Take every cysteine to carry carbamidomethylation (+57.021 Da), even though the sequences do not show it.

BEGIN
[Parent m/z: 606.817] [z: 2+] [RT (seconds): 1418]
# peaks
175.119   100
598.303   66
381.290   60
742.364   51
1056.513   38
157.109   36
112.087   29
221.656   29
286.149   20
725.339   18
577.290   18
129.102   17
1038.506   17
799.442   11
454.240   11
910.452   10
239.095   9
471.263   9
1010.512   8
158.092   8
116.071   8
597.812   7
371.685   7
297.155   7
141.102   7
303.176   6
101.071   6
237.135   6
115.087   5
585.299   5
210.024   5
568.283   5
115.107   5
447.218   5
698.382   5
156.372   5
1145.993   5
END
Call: RPCTLNPAQR
Estimated probability: 0.99
Also possible: none
PTMs: only the fixed ones
Molecular formula: C49H85N19O15S
Matched intensity: 74%
Protein match: Protein CBFA2T3 (CBFA2T3, O75081)
Protein positions: 317-326
Protein's organism: Homo sapiens
Residues whose order the peaks leave open: P2-C3, P7-A8
Peak annotations:
y1 +R 175.119
y2 +Q 303.176
y4 +PA 471.263
y5 +N 585.299
y6 +L 698.382
y7 +T 799.442
y9 +PC 1056.513
b6 742.364
b6²⁺ 371.685
b8 +PA 910.452
b9 +Q 1038.506
y1-H2O 157.109
y1-NH3 158.092
y2-NH3 286.149
y4-NH3 454.240
y5-NH3 568.283
b2-NH3 237.135
b6-NH3 725.339
b8-NH3²⁺ 447.218
a9 1010.512
parent-H2O²⁺ 597.812
parent-NH3²⁺ 598.303
internal PAQ 297.155
immonium Q 101.071
immonium R-NH3 112.087

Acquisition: Sample: Homo sapiens. Conditions of this sample: material: colon tissue; method: LC-MS/MS, Q Exactive HF. Digest: trypsin. The technique used to fragment the peptides was HCD.